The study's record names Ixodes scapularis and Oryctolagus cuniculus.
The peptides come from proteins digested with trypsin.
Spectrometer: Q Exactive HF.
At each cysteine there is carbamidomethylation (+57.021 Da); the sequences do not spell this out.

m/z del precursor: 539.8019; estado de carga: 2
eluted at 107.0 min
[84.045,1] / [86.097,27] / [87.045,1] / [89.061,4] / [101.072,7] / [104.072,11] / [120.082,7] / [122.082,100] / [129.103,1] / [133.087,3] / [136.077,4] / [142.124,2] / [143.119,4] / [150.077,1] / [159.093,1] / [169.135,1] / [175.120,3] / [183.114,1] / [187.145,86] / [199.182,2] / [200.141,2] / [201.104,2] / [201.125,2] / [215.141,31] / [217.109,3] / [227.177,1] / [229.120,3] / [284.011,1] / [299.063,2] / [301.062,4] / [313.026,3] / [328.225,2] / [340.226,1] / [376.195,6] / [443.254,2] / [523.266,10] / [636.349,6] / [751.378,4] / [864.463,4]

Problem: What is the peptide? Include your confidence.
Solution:
1. TLLDLFSNR | very high

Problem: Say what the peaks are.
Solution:
a2: 187.145
b2: 215.141
imm(L/I): 86.097
y4: 523.266
imm(F): 120.082
y5: 636.349
y3: 376.195
y6: 751.378
y7: 864.463
y1: 175.120
internal LD: 229.120
internal LD-CO: 201.125
internal LL-CO: 199.182
b4: 443.254
b3: 328.225
internal LL: 227.177